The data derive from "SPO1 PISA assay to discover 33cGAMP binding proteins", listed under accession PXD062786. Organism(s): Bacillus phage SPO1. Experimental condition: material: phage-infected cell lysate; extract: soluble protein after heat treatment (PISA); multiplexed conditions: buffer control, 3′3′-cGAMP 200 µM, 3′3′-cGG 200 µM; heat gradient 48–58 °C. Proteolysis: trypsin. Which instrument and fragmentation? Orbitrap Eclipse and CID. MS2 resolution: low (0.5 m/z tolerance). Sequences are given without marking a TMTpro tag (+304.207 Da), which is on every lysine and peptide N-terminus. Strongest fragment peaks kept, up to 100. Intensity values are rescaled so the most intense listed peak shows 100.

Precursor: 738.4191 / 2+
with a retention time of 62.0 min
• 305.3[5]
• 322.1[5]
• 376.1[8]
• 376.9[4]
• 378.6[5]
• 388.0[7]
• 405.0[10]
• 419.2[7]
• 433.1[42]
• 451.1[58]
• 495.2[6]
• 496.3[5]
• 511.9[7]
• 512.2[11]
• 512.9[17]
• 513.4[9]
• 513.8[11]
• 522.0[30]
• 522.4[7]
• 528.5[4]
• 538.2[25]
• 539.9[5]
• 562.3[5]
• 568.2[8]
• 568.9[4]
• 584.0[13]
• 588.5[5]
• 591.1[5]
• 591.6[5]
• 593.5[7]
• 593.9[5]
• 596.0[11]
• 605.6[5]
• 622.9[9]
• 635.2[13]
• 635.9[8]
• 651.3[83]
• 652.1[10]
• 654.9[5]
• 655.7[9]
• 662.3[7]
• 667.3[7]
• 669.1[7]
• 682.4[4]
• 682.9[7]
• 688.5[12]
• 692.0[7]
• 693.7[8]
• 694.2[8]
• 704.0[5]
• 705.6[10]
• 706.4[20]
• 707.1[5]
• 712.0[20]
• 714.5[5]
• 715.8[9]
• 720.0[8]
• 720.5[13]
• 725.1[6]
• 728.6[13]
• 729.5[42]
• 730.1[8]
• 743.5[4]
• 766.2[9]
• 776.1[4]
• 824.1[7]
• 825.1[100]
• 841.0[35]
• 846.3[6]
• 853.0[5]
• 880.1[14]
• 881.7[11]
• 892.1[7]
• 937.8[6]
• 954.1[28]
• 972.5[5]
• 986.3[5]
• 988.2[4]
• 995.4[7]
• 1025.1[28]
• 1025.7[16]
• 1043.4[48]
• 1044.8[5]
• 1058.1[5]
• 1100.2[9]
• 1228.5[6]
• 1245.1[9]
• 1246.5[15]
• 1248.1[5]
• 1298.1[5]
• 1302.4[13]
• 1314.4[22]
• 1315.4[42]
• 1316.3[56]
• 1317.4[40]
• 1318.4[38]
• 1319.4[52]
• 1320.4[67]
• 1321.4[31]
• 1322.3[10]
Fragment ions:
451.1,y1 +K
538.2,y2 +S
651.3,y3 +L
766.2,y4 +D
1043.4,y6 +YN
433.1,b1 +Q
596.0,b2 +Y
825.1,b4 +ND
405.0,a1
568.2,a2
729.5,parent-H2O^2
652.1,y3 13C
Peptide call: QYNDLSK
Probability correct: 98%
Mods: only the fixed ones | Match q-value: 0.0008 | From protein: Gp32.4 (32.4, B6V2K1) | Species: Bacillus phage